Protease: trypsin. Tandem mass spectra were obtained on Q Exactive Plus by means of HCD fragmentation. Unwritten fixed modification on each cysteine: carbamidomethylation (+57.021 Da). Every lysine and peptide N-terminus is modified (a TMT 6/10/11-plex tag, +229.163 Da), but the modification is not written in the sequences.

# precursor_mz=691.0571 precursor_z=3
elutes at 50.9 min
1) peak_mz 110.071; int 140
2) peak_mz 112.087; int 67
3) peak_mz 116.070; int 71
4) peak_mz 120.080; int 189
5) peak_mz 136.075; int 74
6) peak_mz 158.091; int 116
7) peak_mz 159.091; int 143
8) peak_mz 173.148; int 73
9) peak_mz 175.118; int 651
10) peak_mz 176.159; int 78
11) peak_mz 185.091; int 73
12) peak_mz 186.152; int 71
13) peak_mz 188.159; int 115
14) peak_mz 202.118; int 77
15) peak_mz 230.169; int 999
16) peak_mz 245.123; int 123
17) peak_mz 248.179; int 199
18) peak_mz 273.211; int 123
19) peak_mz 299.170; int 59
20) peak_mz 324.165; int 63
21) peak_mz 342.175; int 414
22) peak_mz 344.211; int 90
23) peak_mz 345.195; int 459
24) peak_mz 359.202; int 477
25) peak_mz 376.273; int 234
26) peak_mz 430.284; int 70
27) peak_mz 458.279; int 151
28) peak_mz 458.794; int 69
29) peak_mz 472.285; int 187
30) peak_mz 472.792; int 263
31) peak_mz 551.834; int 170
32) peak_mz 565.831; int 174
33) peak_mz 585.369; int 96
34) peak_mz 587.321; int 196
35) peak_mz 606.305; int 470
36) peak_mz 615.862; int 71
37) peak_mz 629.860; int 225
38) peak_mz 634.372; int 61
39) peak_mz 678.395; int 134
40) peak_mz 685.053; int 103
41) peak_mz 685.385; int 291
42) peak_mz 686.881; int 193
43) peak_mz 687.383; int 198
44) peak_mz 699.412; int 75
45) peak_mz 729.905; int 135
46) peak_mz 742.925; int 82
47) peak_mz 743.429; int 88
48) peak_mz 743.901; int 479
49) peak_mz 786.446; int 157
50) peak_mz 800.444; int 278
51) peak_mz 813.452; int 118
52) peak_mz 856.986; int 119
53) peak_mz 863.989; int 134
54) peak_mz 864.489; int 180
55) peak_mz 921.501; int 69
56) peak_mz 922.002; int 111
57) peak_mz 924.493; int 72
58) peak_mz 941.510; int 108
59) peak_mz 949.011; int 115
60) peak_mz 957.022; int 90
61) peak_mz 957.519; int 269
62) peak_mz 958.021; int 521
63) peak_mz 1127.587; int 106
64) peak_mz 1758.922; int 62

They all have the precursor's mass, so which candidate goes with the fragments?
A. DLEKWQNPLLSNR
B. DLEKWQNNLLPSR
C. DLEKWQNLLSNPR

DLEKWQNNLLPSR, candidate B. Per candidate, the matched b and y ions number 14 for A, 20 for B and 15 for C.

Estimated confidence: 99%
Fragment ions: 112.087 (imm. R-17); 158.091 (y1-17); 159.091 (imm. W); 175.118 (y1); 185.091 (int. PS); 230.169 (cleaved tag); 245.123 (y2-17); 342.175 (y3-17); 345.195 (b1); 359.202 (y3); 430.284 (a2); 458.279 (b2); 472.285 (y4); 472.792 (b4^2); 565.831 (b5^2); 585.369 (y5); 587.321 (b3); 629.860 (b6^2); 685.053 (p-18^3); 685.385 (p-17^3); 686.881 (b7^2); 687.383 (b7^2 isotope); 699.412 (y6); 742.925 (y10^2); 743.429 (y10^2 isotope); 743.901 (b8^2); 786.446 (int. KWQN); 800.444 (b9^2); 813.452 (y7); 856.986 (b10^2); 863.989 (y12^2); 864.489 (y12^2 isotope); 924.493 (y8-17); 941.510 (y8); 1127.587 (y9)